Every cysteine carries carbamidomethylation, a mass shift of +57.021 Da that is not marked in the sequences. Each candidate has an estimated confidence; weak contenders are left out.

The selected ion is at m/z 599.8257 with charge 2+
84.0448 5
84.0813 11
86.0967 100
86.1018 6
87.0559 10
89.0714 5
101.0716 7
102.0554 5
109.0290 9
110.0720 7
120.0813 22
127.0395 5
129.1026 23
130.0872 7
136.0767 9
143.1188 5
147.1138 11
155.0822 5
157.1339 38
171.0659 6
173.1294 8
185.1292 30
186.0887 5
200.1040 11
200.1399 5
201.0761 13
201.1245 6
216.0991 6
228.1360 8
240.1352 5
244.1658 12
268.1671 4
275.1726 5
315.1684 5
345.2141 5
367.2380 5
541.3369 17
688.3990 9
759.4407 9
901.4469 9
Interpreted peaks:
| m/z | ion |
|---|---|
| 84.0813 | immonium K-NH3 |
| 86.0967 | immonium L/I |
| 87.0559 | immonium N |
| 129.1026 | y1-H2O |
| 130.0872 | y1-NH3 |
| 147.1138 | y1 |
| 157.1339 | a2 |
| 173.1294 | VT-CO internal |
| 185.1292 | b2 |
| 200.1399 | IN-CO internal |
| 201.1245 | VT internal |
| 228.1360 | IN internal |
| 244.1658 | y2 |
| 345.2141 | y3 |
| 541.3369 | y5 |
| 901.4469 | y8 |
Candidate peptides:
1. IAINMDPVTPK: 99%
Modifications: none; Formula: C53H91N13O16S; Calculated mass: 1197.6427 Da; Precursor mass error: -4.9 ppm

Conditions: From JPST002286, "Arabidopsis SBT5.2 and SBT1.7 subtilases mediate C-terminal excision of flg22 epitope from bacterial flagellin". Conditions of this sample: organism: Arabidopsis thaliana; strain: Columbia; material: submerged culture medium; genotype: wild type; medium: B5 liquid medium with 1% sucrose; extract: Lys-C/trypsin digest. Digested with trypsin. MS/MS on Q Exactive, fragmentation by HCD.